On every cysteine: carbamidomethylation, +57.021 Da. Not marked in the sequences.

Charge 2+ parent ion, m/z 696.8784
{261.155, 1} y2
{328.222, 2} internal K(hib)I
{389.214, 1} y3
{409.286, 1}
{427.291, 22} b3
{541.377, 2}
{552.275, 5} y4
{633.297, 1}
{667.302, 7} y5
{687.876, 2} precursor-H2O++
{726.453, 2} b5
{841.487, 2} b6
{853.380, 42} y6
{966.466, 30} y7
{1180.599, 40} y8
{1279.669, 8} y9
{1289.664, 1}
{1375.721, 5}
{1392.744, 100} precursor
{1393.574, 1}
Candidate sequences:
1) LVK(hib)IWDYQNK	90%
PTMs: hydroxyisobutyrylation on K3; Formula: C66H101N15O18; Backbone bonds with an ion: 8 of 9; Protein match: Coatomer subunit beta' (Copb2, O55029); Position in protein: 210-219; Residues the ladder does not order: N9-K10

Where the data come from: The sample is from Mus musculus. Recorded for this sample: material: kidney. The enzyme used for digestion was trypsin. The mass spectrometer was timsTOF Pro. The software merged each recognised isotope cluster into one peak at charge 1.